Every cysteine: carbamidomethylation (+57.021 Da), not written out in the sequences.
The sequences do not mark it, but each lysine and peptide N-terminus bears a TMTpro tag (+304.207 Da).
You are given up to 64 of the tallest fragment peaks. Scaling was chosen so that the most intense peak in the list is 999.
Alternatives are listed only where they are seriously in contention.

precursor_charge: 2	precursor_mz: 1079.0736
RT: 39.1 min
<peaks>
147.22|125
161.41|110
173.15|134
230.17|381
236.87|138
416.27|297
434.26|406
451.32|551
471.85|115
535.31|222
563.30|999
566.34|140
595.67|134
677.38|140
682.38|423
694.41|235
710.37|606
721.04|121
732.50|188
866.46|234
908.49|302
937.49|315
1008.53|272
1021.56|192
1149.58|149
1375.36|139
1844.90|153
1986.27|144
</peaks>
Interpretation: EEFPTLQAAGDQDK - very high, 99%
Modified residues: only the fixed ones
Molecular formula: C82[13C]14H151N19[15N]4O32
Monoisotopic mass: 2156.1247 Da
Precursor error: +3.7 ppm
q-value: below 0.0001
Protein: Protein PRRC2A (Prrc2a, Q7TSC1)
Residues: 168-181
Neutral mass: 2156.133 Da
Explained peaks: 451.32 is y1; 566.34 is y2; 694.41 is y3; 866.46 is y5; 937.49 is y6; 1008.53 is y7; 434.26 is b1; 563.30 is b2; 710.37 is b3; 908.49 is b5; 1021.56 is b6; 677.38 is y3-NH3; 535.31 is a2; 682.38 is a3

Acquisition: Derived from Mus musculus. Chronic restraint stress was used to model depression in mice, and proteins of the medial prefrontal cortex were compared between stressed and control mice by TMT-labelled quantitative proteomics. Differential proteins were analysed for functional enrichment, pointing to synaptic function, autophagy and Wnt2b/beta-catenin signalling. Experimental condition: material: medial prefrontal cortex. The proteins were cleaved with trypsin. Instrument for these spectra: Orbitrap Fusion Lumos.